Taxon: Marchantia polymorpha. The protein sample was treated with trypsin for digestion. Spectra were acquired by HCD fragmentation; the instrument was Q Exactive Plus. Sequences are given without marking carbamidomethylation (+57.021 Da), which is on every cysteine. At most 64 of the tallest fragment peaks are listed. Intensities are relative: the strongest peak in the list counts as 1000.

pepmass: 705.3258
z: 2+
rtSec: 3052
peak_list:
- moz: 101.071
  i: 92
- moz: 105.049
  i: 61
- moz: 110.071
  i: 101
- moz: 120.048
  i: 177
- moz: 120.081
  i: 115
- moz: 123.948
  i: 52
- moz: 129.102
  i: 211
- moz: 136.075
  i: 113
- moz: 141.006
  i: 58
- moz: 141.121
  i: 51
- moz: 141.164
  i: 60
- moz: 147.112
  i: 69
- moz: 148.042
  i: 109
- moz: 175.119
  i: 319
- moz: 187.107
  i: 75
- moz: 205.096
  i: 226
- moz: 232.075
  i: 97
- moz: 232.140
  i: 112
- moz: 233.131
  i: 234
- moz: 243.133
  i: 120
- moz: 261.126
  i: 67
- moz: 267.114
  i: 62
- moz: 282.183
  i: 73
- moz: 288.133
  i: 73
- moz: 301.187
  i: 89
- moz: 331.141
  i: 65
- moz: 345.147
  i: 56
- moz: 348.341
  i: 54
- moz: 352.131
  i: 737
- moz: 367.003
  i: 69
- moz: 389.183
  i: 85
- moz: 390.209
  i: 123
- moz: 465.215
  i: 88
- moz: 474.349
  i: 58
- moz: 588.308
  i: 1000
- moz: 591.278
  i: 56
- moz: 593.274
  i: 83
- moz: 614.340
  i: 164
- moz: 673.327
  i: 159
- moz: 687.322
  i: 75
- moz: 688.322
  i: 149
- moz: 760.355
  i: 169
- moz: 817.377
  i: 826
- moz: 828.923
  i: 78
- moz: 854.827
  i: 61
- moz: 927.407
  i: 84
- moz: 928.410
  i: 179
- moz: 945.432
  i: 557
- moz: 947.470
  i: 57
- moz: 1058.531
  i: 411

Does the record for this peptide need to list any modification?
Reportable modification: yes; oxidation on M3.

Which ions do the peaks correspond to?
mz,ion
101.071,imm Q
120.081,imm F
175.119,y1
205.096,b2
232.140,y2
233.131,internal M(ox)I-CO
261.126,internal M(ox)I
288.133,b3-CH4SO
352.131,b3
389.183,internal M(ox)IQ
390.209,y4
465.215,b4
588.308,y6
593.274,b5
673.327,prec-CH4SO++
760.355,y8
817.377,y9
928.410,y10-NH3
945.432,y10

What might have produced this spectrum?
1. GFM(ox)IQGGDPTGTGR (0.99)

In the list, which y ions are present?
y1, y2, y4, y6, y8, y9 and y10.